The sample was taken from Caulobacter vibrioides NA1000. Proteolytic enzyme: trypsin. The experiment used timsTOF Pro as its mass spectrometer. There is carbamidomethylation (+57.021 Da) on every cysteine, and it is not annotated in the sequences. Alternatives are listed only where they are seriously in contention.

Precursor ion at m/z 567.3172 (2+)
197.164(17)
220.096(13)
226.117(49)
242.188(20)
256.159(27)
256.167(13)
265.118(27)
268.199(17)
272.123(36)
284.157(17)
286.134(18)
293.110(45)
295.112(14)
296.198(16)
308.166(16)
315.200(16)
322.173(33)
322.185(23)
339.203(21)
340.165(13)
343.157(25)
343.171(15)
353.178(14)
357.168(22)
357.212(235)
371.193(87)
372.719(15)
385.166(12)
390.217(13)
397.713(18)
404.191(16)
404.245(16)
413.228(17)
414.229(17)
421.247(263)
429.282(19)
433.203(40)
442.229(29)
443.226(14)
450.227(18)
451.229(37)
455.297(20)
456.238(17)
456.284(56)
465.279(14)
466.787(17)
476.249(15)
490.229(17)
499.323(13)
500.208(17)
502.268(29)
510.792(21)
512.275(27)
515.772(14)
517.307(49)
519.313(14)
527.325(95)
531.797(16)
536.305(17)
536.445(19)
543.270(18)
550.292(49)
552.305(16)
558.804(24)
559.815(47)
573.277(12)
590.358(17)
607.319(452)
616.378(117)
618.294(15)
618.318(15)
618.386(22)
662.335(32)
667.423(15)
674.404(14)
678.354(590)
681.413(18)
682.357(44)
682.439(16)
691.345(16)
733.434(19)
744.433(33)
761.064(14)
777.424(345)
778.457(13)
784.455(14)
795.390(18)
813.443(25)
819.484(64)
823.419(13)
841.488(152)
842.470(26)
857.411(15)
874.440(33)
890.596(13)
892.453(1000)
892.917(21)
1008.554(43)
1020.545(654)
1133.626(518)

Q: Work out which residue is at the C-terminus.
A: R = arginine.

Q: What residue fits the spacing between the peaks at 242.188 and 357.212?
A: The two peaks differ by 115.024; this matches aspartate (D), residue mass 115.027.

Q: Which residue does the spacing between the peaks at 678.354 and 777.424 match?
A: That is a gap of 99.070, so it matches valine (V) (residue mass 99.068).

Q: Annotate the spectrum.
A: 892.45 [y8]; 1020.55 [y9]; 678.35 [y6]; 1133.63 [parent]; 607.32 [y5]; 777.42 [y7]; 357.21 [b3]; 527.33 [b5]; 456.28 [b4]; 550.29 [y4]; 451.23 [y3]; 874.44 [y8-18]; 502.27 [y9-17^2+]; 558.80 [parent-17^2+]; 322.19 [y2]; 339.20 [b3-18]; 242.19 [b2]; 284.16 [b6-17^2+]; 499.32 [a5]

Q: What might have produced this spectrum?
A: LKDVAGVEFR (prob. 99%)

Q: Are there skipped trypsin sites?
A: The enzyme failed to cut after K2, giving a count of 1.

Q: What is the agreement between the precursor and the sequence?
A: The calculated value is m/z 567.3193, and the resulting error is -3.7 ppm.

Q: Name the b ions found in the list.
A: b2, b3, b4 and b5.

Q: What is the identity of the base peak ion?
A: The annotation at m/z 892.453 is y8, which stands for the last 8 residues (DVAGVEFR), charge 1+.